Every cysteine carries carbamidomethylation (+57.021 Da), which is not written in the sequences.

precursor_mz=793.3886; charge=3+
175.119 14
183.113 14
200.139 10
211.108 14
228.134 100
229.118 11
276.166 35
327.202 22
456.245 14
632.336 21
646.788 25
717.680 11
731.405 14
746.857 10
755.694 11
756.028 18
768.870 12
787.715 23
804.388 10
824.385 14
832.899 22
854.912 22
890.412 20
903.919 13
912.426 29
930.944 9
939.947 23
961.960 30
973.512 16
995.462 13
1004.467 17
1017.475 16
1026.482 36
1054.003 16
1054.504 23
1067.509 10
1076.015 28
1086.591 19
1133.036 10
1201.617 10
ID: LNVEVDTAPTVDLNQVLNETR with a calcium ion in place of two protons (+37.947 Da) (unlocalised)
Certainty: 0.90
Protein match: Keratin, type I cuticular Ha4 (KRT34, O76011)
Species: Homo sapiens
Observed mass: 2377.144 Da
Matched peaks: y1 at 175.119, y2 at 276.166, y5 at 632.336, y6 at 731.405, y8 at 973.512, y9 at 1086.591, y13++ at 768.870, y14++ at 804.388, y15++ at 854.912, y16++ at 912.426, y17++ at 961.960, y18++ at 1026.482, y19++ at 1076.015, y19+++ at 717.680, y20++ at 1133.036, y20+++ at 755.694, b2 at 228.134, b3 at 327.202, b4 at 456.245, y16-NH3++ at 903.919, y18-H2O++ at 1017.475, y19-NH3++ at 1067.509, b2-NH3 at 211.108, a2 at 200.139, parent-NH3+++ at 787.715, internal VE at 229.118, y20+++ iso1 at 756.028

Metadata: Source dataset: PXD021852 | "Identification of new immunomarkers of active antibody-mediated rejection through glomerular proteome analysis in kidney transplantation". The material is from Homo sapiens. Recorded for this sample: material: laser-microdissected glomeruli from FFPE kidney allograft biopsy. Digested with trypsin. The experiment used Orbitrap Fusion Lumos as its mass spectrometer.